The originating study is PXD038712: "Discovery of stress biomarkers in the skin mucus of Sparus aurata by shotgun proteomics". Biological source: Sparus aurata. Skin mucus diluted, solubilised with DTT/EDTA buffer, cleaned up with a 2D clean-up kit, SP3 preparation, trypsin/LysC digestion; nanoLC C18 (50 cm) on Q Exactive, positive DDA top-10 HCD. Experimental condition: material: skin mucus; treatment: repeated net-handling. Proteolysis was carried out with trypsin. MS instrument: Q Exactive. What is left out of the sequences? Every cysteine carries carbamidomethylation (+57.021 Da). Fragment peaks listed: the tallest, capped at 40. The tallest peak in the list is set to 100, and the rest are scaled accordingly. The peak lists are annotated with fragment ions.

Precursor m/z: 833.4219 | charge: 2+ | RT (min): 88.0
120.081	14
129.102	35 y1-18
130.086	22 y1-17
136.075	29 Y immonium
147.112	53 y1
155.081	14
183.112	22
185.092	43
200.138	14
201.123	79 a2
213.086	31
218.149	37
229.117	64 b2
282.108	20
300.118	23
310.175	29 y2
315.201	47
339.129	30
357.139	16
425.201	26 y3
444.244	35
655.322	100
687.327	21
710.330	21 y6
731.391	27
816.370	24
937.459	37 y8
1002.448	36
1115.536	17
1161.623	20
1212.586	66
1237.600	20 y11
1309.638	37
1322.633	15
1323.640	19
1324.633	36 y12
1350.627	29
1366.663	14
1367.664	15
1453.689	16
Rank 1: EVLSSNVNIDAVDYK
Assignment confidence: 0.99
Modifications: none; Calculated mass: 1664.8257 Da; Precursor error: +2.1 ppm; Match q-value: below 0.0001; Source protein: Ankyrin repeat domain 22 (ANKRD22, A0A671XG17)